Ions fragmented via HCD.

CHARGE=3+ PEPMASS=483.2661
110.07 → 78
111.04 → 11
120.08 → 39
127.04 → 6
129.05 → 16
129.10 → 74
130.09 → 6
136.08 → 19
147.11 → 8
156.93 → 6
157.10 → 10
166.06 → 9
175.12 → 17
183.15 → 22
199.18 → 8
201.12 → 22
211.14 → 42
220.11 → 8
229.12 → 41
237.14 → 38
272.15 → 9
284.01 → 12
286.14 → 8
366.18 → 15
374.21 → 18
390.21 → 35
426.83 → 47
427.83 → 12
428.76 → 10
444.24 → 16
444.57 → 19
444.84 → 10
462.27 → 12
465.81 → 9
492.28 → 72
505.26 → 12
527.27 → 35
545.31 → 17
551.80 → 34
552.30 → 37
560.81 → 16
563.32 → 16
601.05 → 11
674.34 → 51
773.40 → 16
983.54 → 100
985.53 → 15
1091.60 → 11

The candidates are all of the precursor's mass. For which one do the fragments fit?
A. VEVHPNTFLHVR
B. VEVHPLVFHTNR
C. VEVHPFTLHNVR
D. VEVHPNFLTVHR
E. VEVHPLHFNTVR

(B)

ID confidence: almost certain, 99%
What each peak is:
110.07,Imm-H
120.08,Imm-F
175.12,y1
183.15,internal PL-CO
201.12,a2
211.14,internal PL
229.12,b2
237.14,internal VH
366.18,internal EVH
374.21,y9+++
390.21,y3
492.28,y8++
527.27,y4
551.80,y9-H2O++
552.30,y9-NH3++
560.81,y9++
674.34,y5
773.40,y6
983.54,y8